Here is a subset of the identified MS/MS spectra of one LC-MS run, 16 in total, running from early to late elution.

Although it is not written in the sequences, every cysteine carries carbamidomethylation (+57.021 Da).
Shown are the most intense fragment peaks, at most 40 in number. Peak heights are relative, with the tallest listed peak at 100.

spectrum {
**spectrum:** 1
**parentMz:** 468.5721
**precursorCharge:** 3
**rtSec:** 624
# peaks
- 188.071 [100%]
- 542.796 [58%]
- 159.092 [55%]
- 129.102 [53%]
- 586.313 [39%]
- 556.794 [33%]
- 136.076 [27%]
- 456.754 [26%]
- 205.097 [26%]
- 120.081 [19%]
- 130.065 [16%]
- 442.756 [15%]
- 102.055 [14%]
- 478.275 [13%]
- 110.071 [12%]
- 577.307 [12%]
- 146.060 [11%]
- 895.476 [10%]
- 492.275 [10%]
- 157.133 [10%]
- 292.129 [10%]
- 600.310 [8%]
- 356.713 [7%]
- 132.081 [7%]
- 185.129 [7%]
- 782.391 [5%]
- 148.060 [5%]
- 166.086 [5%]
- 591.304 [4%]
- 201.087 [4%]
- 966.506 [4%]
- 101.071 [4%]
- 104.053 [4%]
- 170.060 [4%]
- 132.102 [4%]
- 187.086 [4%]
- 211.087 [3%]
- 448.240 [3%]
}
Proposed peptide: IAQRSRAEAESW 0.99
Backbone bonds with an ion: 6 of 11; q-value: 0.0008; Stretches of unproven order: I1-A2, Q3-R6, A7-E8
Labelled peaks:
- 101.071: Imm-Q
- 102.055: Imm-E
- 157.133: a2
- 159.092: Imm-W
- 185.129: b2
- 187.086: y1-H2O
- 205.097: y1
- 292.129: y2
- 356.713: b6²⁺
- 448.240: b8-NH3²⁺
- 456.754: b8²⁺
- 492.275: b9²⁺
- 556.794: b10²⁺
- 591.304: b11-H2O²⁺
- 600.310: b11²⁺
- 895.476: b8-NH3
- 966.506: b9-NH3

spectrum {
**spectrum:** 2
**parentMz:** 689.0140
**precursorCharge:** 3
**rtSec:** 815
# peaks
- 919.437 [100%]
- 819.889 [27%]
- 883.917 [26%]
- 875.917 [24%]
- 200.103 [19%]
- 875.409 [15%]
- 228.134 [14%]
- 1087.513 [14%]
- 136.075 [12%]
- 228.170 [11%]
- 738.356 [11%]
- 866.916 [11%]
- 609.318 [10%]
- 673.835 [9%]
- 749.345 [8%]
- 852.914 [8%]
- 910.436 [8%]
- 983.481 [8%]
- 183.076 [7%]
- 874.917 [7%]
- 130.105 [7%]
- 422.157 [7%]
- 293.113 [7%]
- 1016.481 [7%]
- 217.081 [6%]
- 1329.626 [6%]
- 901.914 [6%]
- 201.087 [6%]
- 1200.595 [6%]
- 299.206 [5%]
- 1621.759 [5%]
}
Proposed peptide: VKAQYEEIAQRSRAEAES 0.90
Backbone bonds with an ion: 8 of 17; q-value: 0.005; Stretches of unproven order: I8-R11, S12-S18
Labelled peaks:
- 136.075: Imm-Y
- 183.076: int(AE-H2O)
- 200.103: int(AQ)
- 201.087: int(AE)
- 217.081: y2-H2O
- 228.170: b2
- 293.113: int(YE)
- 299.206: b3
- 422.157: int(YEE)
- 609.318: y11²⁺
- 673.835: y12²⁺
- 738.356: y13²⁺
- 749.345: y7
- 819.889: y14²⁺
- 874.917: y15-H2O²⁺
- 875.409: y15-NH3²⁺
- 875.917: y15-NH3²⁺ 13C
- 883.917: y15²⁺
- 910.436: y16-H2O²⁺
- 919.437: y16²⁺
- 983.481: y17²⁺
- 1016.481: y9-NH3
- 1087.513: y10-NH3
- 1200.595: y11-NH3
- 1329.626: y12-NH3

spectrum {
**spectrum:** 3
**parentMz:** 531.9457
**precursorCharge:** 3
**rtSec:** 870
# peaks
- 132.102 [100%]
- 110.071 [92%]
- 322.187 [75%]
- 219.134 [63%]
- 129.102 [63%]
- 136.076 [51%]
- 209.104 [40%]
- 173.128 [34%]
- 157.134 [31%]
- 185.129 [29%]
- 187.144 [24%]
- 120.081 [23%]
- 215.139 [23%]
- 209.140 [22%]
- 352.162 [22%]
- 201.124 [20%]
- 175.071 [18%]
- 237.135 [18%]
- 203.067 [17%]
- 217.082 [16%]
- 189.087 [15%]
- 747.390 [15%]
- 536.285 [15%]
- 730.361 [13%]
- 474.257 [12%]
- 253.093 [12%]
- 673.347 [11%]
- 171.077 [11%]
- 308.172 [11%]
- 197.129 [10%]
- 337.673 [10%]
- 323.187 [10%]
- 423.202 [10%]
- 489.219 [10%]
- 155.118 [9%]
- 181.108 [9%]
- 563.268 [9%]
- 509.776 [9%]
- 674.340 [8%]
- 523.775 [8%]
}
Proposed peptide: IAHVDHGKSTLTDSL 0.99
Backbone bonds with an ion: 8 of 14; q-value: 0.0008; Stretches of unproven order: I1-A2, V4-D5, K8-T10, L11-D13
Labelled peaks:
- 110.071: Imm-H
- 132.102: y1
- 157.134: a2
- 171.077: int(ST-H2O)
- 175.071: int(DS-CO)
- 181.108: int(AH-CO)
- 185.129: b2
- 187.144: int(TL-CO)
- 189.087: int(ST)
- 197.129: int(TL-H2O)
- 201.124: y2-H2O
- 203.067: int(DS)
- 209.104: int(AH)
- 209.140: int(HV-CO)
- 215.139: int(TL)
- 217.082: int(TD)
- 219.134: y2
- 237.135: int(HV)
- 253.093: int(DH)
- 308.172: int(AHV)
- 322.187: b3
- 352.162: int(HVD)
- 423.202: int(AHVD)
- 489.219: int(HVDH)
- 523.775: b10²⁺
- 536.285: b5
- 673.347: b6
- 730.361: b7

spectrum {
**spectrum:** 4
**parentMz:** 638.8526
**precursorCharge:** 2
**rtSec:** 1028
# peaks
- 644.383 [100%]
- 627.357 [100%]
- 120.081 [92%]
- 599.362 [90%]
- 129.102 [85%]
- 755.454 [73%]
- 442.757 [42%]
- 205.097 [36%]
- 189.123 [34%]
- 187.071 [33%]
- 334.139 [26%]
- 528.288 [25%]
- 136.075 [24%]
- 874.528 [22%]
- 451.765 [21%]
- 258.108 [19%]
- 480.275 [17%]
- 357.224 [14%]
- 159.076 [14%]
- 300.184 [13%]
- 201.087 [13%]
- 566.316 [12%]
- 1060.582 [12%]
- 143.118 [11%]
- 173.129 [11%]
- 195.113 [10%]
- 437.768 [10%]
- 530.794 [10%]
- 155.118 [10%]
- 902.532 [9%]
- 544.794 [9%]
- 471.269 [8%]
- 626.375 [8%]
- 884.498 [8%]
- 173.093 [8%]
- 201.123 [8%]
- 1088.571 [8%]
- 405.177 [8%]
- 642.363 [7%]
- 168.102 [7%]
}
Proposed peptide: LSRNGVKFGEAV 0.99
Backbone bonds with an ion: 9 of 11; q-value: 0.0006; Stretches of unproven order: L1-S2, A11-V12
Labelled peaks:
- 120.081: Imm-F
- 159.076: int(GE-CO)
- 173.093: int(EA-CO)
- 173.129: a2
- 187.071: int(GE)
- 189.123: y2
- 201.087: int(EA)
- 201.123: b2
- 205.097: int(FG)
- 258.108: int(GEA)
- 334.139: int(FGE)
- 357.224: b3
- 405.177: int(FGEA)
- 442.757: b8-H2O²⁺
- 451.765: b8²⁺
- 471.269: b4
- 480.275: b9²⁺
- 528.288: b5
- 544.794: b10²⁺
- 599.362: a6
- 627.357: b6
- 755.454: b7
- 874.528: a8
- 884.498: b8-H2O
- 902.532: b8
- 1088.571: b10

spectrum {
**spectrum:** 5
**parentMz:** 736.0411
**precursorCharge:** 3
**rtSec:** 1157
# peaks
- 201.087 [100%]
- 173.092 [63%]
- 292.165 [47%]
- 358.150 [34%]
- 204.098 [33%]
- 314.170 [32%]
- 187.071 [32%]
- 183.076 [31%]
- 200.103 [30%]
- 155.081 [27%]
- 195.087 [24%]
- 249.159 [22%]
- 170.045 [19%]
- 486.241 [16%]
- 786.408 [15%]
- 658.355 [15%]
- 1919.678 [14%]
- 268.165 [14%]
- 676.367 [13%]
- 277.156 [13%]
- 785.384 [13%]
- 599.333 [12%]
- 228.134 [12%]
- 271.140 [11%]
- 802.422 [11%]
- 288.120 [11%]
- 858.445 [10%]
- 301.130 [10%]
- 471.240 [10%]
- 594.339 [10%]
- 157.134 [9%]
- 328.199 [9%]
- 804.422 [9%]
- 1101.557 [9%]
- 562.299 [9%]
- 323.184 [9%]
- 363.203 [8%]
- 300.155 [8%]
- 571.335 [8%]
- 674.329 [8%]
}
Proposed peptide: EAIYKAQAETGEIKGHYLNA 0.90
Backbone bonds with an ion: 8 of 19; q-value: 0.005; Stretches of unproven order: E1-A2, Y4-A6, A8-T10, G11-I13, G15-L18, N19-A20
Labelled peaks:
- 173.092: a2
- 183.076: b2-H2O
- 187.071: y2-NH3
- 195.087: int(GH)
- 200.103: int(AQ)
- 201.087: b2
- 204.098: y2
- 228.134: int(LN)
- 249.159: int(IY-CO)
- 271.140: int(AQA)
- 277.156: int(IY)
- 288.120: int(ETG)
- 292.165: int(YK)
- 300.155: y3-NH3
- 301.130: int(HY)
- 314.170: b3
- 323.184: int(KGH)
- 328.199: int(KAQ)
- 358.150: int(GHY)
- 363.203: int(YKA)
- 658.355: b6-H2O
- 674.329: y6
- 676.367: b6
- 785.384: y7-NH3
- 786.408: b7-H2O
- 802.422: y7
- 804.422: b7
- 858.445: b8-NH3
- 1101.557: y10

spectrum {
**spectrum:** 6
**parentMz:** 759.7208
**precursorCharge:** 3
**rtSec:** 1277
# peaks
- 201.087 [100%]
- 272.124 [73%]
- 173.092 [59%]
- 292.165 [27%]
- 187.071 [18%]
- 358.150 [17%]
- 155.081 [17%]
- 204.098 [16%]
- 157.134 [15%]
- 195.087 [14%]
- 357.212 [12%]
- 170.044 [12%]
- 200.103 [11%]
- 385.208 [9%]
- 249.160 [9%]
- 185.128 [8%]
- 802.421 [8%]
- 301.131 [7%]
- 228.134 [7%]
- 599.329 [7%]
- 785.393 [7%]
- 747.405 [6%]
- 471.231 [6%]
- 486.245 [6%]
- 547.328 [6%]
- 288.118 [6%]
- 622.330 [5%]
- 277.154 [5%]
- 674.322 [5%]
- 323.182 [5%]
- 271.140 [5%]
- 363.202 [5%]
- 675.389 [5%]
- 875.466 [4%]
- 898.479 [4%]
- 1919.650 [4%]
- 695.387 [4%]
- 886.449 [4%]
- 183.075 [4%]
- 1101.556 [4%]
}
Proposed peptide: AEAIYKAQAETGEIKGHYLNA 0.90
Backbone bonds with an ion: 8 of 20; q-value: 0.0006; Stretches of unproven order: A1-E2, Y5-A7, A9-I14, G16-L19, N20-A21
Labelled peaks:
- 157.134: int(AI-CO)
- 173.092: a2
- 183.075: b2-H2O
- 185.128: int(AI)
- 187.071: y2-NH3
- 195.087: int(GH)
- 200.103: int(AQ)
- 201.087: b2
- 204.098: y2
- 228.134: int(LN)
- 249.160: int(IY-CO)
- 271.140: int(AQA)
- 272.124: b3
- 277.154: int(IY)
- 288.118: int(ETG)
- 292.165: int(YK)
- 301.131: int(HY)
- 323.182: int(KGH)
- 357.212: a4
- 358.150: int(GHY)
- 363.202: int(YKA)
- 385.208: b4
- 486.245: int(KGHY)
- 674.322: y6
- 747.405: b7
- 785.393: y7-NH3
- 802.421: y7
- 875.466: b8
- 898.479: y8-NH3

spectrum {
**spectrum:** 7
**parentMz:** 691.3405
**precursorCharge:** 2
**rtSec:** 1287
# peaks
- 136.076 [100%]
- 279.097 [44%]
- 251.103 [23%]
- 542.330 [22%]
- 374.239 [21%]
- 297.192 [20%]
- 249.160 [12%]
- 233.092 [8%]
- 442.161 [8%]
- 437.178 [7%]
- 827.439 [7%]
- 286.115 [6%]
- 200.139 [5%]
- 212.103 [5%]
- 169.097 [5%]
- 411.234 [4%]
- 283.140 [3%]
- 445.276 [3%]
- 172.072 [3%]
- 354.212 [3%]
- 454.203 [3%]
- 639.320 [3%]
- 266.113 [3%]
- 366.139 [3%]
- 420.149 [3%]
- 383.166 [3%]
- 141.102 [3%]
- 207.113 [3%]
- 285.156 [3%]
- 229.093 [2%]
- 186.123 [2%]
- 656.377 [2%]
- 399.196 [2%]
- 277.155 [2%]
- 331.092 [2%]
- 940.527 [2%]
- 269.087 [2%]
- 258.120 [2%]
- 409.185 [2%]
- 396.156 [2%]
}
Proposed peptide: YDYIGNNPAKGGL 0.99
Backbone bonds with an ion: 7 of 12; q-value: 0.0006; Stretches of unproven order: Y1-D2, G5-N6, K10-L13
Labelled peaks:
- 136.076: Imm-Y
- 141.102: int(PA-CO)
- 169.097: int(PA)
- 172.072: int(GN)
- 186.123: int(KG)
- 200.139: int(AK)
- 212.103: int(NP)
- 229.093: int(NN)
- 249.160: int(YI-CO)
- 251.103: a2
- 277.155: int(YI)
- 279.097: b2
- 283.140: int(NPA)
- 285.156: int(IGN)
- 286.115: int(GNN)
- 297.192: int(PAK)
- 354.212: int(PAKG)
- 374.239: y4
- 383.166: int(GNNP)
- 399.196: int(IGNN)
- 411.234: int(NPAK)
- 442.161: b3
- 445.276: y5
- 542.330: y6
- 656.377: y7
- 827.439: y9
- 940.527: y10

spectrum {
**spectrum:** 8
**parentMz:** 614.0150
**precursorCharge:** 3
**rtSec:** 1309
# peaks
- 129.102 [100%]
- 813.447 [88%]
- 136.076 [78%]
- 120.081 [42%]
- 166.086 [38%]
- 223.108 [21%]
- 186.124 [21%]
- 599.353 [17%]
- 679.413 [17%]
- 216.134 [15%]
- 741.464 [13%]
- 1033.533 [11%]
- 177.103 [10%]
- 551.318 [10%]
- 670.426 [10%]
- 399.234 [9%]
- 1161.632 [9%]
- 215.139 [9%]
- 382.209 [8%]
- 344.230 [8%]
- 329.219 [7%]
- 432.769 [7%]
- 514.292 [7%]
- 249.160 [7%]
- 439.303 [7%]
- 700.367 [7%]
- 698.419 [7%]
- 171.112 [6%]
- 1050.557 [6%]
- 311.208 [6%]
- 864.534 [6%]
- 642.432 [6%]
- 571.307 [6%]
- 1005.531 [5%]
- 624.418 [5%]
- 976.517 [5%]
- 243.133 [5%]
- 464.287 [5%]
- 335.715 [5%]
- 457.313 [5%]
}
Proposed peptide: LERLSVDYGKKSKLGF 0.99
Backbone bonds with an ion: 12 of 15; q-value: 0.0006; Stretches of unproven order: L1-E2, L4-S5, K13-L14
Labelled peaks:
- 120.081: Imm-F
- 136.076: Imm-Y
- 166.086: y1
- 171.112: int(LG)
- 186.124: int(GK)
- 215.139: a2
- 216.134: int(KS)
- 223.108: y2
- 243.133: b2
- 311.208: int(SKL-H2O)
- 329.219: int(SKL)
- 344.230: int(KKS)
- 382.209: b3-NH3
- 399.234: b3
- 432.769: y8²⁺
- 457.313: int(KSKL)
- 464.287: y4
- 551.318: y5
- 599.353: b5
- 670.426: a6
- 679.413: y6
- 698.419: b6
- 813.447: b7
- 864.534: y8
- 976.517: b8
- 1005.531: a9
- 1033.533: b9
- 1161.632: b10

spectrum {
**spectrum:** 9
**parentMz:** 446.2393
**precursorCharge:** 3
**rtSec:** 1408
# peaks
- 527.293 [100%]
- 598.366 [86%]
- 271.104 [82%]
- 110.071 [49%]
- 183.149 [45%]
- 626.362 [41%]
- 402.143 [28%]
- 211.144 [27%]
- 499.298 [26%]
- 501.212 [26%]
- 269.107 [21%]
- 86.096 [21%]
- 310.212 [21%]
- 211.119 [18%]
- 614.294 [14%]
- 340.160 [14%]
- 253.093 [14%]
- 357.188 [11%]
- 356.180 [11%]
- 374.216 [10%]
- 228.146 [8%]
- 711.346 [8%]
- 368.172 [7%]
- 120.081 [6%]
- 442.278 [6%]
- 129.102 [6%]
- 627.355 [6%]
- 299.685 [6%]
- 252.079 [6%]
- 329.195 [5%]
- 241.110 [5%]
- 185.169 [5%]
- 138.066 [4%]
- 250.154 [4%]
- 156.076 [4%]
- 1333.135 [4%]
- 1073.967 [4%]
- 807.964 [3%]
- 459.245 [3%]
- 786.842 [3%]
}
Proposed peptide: ARELGVPIVMHD 0.99
Backbone bonds with an ion: 8 of 11; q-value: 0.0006; Stretches of unproven order: A1-R2, L4-G5, H11-D12
Labelled peaks:
- 86.096: Imm-L/I
- 110.071: Imm-H
- 183.149: int(PI-CO)
- 211.119: b2-NH3
- 211.144: int(PI)
- 228.146: b2
- 241.110: int(MH-CO)
- 253.093: y2-H2O
- 269.107: int(MH)
- 271.104: y2
- 310.212: int(VPI)
- 329.195: a3
- 340.160: b3-NH3
- 356.180: y6²⁺
- 357.188: b3
- 368.172: int(VMH)
- 402.143: y3
- 499.298: a5
- 501.212: y4
- 527.293: b5
- 598.366: a6
- 614.294: y5
- 626.362: b6
- 711.346: y6

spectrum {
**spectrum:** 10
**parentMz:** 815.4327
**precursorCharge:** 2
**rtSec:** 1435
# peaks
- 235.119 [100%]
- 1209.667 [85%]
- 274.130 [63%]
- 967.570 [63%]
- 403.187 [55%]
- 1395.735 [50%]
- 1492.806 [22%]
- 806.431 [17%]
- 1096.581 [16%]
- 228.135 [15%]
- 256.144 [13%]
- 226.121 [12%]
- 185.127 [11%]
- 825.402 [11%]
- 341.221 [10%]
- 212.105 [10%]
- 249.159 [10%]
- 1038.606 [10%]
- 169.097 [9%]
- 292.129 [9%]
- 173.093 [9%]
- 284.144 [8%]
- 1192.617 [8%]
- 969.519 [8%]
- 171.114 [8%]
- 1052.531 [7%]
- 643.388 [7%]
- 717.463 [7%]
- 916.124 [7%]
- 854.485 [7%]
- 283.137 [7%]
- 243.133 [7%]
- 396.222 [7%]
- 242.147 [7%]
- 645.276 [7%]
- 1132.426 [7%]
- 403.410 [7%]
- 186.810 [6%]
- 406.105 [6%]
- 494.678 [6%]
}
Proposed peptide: HPWGNAPGAVANRVAL 0.90
Backbone bonds with an ion: 6 of 15; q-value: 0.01; Stretches of unproven order: G4-N5, P7-V10, A11-L16
Labelled peaks:
- 169.097: int(AP)
- 171.114: int(AV)
- 185.127: y2-H2O
- 226.121: int(APG)
- 228.135: int(GAV)
- 235.119: b2
- 396.222: int(PGAVA)
- 403.187: b3-H2O
- 643.388: y6
- 806.431: precursor-H2O²⁺
- 967.570: y10
- 1038.606: y11
- 1209.667: y13
- 1492.806: y15

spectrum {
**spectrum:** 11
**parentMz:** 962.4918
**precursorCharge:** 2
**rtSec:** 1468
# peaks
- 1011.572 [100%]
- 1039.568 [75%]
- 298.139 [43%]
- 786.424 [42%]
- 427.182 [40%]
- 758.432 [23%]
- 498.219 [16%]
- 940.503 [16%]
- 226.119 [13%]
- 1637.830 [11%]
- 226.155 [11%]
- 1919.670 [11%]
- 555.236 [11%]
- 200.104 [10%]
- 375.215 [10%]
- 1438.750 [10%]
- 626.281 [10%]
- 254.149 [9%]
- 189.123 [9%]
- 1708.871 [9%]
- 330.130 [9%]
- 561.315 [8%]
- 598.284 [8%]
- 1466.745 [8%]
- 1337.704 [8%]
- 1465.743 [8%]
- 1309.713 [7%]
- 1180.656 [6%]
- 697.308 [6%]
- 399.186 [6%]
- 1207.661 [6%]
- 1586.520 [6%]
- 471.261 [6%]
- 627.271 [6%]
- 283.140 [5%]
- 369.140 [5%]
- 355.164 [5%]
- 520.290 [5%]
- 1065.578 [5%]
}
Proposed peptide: AFRVSPQPGVPAEEAGAAVA 0.90
Backbone bonds with an ion: 8 of 19; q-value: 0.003; Stretches of unproven order: A1-R3, V4-S5, P6-Q7, P8-G9, P11-A12, A15-A18, V19-A20
Labelled peaks:
- 189.123: y2
- 200.104: int(AGA)
- 254.149: int(PGV)
- 283.140: int(QPG)
- 298.139: int(PAE)
- 330.130: int(AEE)
- 375.215: b3
- 427.182: int(PAEE)
- 498.219: int(PAEEA)
- 520.290: b10²⁺
- 561.315: b5
- 758.432: a7
- 786.424: b7
- 940.503: b9
- 1011.572: a10
- 1039.568: b10
- 1207.661: b12
- 1465.743: b14
- 1466.745: b14 13C

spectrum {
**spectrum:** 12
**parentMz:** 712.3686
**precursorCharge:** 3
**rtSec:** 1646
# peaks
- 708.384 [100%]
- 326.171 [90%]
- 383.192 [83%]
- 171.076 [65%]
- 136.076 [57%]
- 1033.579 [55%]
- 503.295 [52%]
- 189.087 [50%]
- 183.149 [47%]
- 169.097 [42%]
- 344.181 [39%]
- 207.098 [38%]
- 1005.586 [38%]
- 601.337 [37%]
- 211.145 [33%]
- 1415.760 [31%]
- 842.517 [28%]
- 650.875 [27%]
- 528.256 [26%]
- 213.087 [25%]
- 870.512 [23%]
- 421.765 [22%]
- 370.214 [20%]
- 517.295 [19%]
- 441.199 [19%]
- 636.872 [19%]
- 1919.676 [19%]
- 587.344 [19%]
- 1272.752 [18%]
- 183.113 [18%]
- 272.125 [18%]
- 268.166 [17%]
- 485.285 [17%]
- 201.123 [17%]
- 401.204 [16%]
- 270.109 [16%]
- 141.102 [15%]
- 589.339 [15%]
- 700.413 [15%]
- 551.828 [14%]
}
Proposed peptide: SRGLASKGIYPAVDPLDSTST 0.90
Backbone bonds with an ion: 8 of 20; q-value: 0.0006; Stretches of unproven order: S1-A5, S6-K7, G8-I9, P11-A12, P15-T19, S20-T21
Labelled peaks:
- 136.076: Imm-Y
- 189.087: y2-H2O
- 207.098: y2
- 268.166: int(PAV)
- 326.171: int(DPL)
- 370.214: b8-H2O²⁺
- 383.192: int(PAVD)
- 441.199: int(DPLD)
- 485.285: b5
- 517.295: b10²⁺
- 601.337: b12²⁺
- 650.875: b13²⁺
- 700.413: b7
- 708.384: b14²⁺
- 842.517: a9
- 870.512: b9
- 1005.586: a10
- 1033.579: b10
- 1415.760: b14

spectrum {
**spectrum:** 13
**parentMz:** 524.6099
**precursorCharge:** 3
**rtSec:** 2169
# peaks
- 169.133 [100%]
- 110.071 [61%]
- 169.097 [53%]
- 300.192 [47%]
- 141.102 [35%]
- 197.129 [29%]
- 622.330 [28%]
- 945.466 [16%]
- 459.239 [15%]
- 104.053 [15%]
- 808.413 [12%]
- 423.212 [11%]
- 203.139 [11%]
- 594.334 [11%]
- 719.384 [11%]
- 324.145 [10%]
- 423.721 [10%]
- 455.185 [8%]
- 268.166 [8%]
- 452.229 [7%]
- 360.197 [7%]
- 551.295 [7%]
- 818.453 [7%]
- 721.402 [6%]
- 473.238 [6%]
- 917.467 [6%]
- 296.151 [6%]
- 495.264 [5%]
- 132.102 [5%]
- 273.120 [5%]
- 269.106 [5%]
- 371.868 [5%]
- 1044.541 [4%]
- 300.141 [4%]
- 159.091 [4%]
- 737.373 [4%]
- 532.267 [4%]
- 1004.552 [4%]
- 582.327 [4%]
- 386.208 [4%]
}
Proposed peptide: PVASGGIHVWHMPAL 0.99
Backbone bonds with an ion: 8 of 14; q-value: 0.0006; Stretches of unproven order: P1-V2, S4-I7, W10-M12
Labelled peaks:
- 104.053: Imm-M
- 110.071: Imm-H
- 132.102: y1
- 141.102: int(PA-CO)
- 159.091: Imm-W
- 169.097: int(PA)
- 169.133: a2
- 197.129: b2
- 203.139: y2
- 268.166: b3
- 269.106: int(HM)
- 273.120: int(ASGG)
- 296.151: int(WH-CO)
- 300.141: int(MPA)
- 300.192: y3
- 324.145: int(WH)
- 360.197: b8²⁺
- 423.212: int(HVW)
- 455.185: int(WHM)
- 459.239: y13³⁺
- 582.327: b7
- 719.384: b8
- 818.453: b9

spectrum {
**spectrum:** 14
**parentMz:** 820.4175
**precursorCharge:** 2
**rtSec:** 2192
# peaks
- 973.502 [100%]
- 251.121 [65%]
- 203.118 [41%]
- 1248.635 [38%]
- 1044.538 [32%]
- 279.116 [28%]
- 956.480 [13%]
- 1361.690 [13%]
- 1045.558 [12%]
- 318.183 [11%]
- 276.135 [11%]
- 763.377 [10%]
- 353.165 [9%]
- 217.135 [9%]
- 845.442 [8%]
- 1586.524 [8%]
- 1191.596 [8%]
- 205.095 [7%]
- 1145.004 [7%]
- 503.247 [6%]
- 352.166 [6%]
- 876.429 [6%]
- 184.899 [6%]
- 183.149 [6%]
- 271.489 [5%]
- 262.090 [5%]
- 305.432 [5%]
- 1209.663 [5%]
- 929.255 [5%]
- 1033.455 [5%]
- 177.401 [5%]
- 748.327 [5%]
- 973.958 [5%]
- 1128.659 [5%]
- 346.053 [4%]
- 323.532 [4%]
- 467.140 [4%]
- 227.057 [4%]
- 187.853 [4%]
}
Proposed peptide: FMLGFAPLTSRGSQQ 0.90
Backbone bonds with an ion: 6 of 14; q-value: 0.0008; Stretches of unproven order: F1-M2, P7-L8, T9-Q15
Labelled peaks:
- 205.095: int(GF)
- 251.121: a2
- 276.135: int(GFA)
- 279.116: b2
- 763.377: y7
- 956.480: y9-NH3
- 973.502: y9
- 1044.538: y10
- 1191.596: y11
- 1248.635: y12
- 1361.690: y13

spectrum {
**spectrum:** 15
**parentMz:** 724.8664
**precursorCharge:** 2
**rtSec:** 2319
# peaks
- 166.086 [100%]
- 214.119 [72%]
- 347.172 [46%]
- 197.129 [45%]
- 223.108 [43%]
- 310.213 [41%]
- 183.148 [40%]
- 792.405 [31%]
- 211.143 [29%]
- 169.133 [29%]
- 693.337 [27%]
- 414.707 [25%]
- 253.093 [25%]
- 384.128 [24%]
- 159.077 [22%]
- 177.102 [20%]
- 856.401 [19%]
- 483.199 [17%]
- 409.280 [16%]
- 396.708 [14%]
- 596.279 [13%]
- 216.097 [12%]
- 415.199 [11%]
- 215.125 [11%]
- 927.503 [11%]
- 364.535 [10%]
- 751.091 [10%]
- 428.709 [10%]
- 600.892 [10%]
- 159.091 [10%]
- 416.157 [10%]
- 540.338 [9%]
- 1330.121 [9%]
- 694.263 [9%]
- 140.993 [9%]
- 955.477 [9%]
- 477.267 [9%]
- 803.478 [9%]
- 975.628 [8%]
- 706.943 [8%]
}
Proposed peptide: VPIVMHDYLTGGF 0.99
Backbone bonds with an ion: 7 of 12; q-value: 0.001; Stretches of unproven order: V1-P2, M5-D7, L9-G11
Labelled peaks:
- 166.086: y1
- 169.133: a2
- 197.129: b2
- 216.097: int(TGG)
- 223.108: y2
- 310.213: b3
- 396.708: b7²⁺
- 409.280: b4
- 416.157: int(HDY)
- 483.199: int(VMHD)
- 693.337: int(PIVMHD)
- 792.405: b7
- 955.477: b8

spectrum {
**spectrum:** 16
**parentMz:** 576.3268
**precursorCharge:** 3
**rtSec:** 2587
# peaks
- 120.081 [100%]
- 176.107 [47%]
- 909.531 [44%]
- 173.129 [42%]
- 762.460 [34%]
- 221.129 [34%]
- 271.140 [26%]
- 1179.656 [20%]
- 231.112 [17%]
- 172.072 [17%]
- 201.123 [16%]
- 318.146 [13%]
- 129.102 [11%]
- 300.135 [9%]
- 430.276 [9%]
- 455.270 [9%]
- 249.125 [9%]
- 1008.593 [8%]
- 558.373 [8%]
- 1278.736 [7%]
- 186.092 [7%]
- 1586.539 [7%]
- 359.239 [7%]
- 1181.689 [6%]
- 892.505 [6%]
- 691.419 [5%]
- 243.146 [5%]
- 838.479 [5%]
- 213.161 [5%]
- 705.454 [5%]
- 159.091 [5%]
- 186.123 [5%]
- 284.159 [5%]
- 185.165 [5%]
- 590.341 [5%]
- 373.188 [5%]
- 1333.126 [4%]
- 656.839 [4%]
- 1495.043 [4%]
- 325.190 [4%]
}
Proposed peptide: FTSIVGNVFGFKALRA 0.99
Backbone bonds with an ion: 10 of 15; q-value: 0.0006; Stretches of unproven order: F1-T2, S3-I4, G6-N7, L14-A16
Labelled peaks:
- 120.081: Imm-F
- 172.072: int(GN)
- 173.129: int(SI-CO)
- 185.165: int(IV-CO)
- 201.123: int(SI)
- 213.161: int(IV)
- 221.129: a2
- 231.112: b2-H2O
- 249.125: b2
- 271.140: int(VGN)
- 318.146: b3-H2O
- 359.239: y3
- 430.276: y4
- 455.270: y8²⁺
- 558.373: y5
- 590.341: y11²⁺
- 705.454: y6
- 762.460: y7
- 892.505: y8-NH3
- 909.531: y8
- 1008.593: y9
- 1179.656: y11
- 1278.736: y12

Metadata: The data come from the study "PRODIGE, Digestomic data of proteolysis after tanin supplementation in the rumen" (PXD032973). Species of origin: Medicago x varia. Digestion enzyme: none used.